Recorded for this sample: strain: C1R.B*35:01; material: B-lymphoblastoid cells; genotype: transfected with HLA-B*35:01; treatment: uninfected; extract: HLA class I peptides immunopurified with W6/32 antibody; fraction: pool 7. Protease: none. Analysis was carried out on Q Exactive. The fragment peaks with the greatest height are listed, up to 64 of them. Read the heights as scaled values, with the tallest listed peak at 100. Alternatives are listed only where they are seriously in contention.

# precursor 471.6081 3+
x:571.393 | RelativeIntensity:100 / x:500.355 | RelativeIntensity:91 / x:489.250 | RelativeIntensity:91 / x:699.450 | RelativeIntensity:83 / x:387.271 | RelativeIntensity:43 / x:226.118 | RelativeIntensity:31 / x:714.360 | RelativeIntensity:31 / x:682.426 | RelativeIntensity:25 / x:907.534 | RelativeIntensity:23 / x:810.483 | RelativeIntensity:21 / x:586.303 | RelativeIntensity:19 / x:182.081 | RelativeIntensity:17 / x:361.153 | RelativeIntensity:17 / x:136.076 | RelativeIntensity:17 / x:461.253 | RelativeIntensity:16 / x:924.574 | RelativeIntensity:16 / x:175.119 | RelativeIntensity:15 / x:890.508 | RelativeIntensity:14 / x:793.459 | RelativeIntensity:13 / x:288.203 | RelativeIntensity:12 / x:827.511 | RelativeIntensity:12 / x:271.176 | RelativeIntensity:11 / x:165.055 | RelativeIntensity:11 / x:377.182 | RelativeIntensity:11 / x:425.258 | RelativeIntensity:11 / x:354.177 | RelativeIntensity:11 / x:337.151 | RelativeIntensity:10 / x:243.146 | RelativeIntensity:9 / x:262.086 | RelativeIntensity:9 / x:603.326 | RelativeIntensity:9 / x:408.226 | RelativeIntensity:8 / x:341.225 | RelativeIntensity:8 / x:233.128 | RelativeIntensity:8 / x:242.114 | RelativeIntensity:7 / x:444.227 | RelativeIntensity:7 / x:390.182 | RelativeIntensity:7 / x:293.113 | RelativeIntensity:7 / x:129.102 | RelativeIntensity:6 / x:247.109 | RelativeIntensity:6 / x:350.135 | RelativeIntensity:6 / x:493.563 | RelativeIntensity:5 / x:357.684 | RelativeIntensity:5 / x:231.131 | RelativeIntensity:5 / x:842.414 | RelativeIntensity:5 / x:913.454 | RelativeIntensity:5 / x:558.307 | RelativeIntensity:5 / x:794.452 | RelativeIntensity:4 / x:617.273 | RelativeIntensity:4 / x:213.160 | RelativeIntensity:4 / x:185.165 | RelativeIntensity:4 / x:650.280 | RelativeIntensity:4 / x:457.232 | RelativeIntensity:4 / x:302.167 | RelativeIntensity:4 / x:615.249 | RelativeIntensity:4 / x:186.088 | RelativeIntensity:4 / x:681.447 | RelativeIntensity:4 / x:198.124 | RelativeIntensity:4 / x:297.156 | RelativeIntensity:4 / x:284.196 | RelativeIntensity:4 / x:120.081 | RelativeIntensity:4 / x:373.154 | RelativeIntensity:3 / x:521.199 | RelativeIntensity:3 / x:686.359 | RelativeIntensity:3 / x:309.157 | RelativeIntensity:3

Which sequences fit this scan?
KNM(ox)VPQQALVIR - 0.99

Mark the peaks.
175.119,y1
288.203,y2
387.271,y3
500.355,y4
571.393,y5
699.450,y6
827.511,y7
924.574,y8
243.146,b2
390.182,b3
489.250,b4
586.303,b5
714.360,b6
357.684,b6 2+
842.414,b7
913.454,b8
457.232,b8 2+
271.176,y2-NH3
682.426,y6-NH3
810.483,y7-NH3
907.534,y8-NH3
226.118,b2-NH3
373.154,b3-NH3
461.253,a4
558.307,a5
185.165,int LV-CO
213.160,int LV
262.086,int NM(ox)
284.196,int ALV
354.177,int PQQ
361.153,int NM(ox)V

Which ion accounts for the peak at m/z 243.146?
That peak, m/z 243.146, is b2: the first 2 residues (KN), charge 1+.

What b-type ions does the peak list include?
b2, b3, b4, b5, b6, b7 and b8.

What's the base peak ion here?
The ion y5 gives the peak at m/z 571.393; it corresponds to the last 5 residues (ALVIR), charge 1+.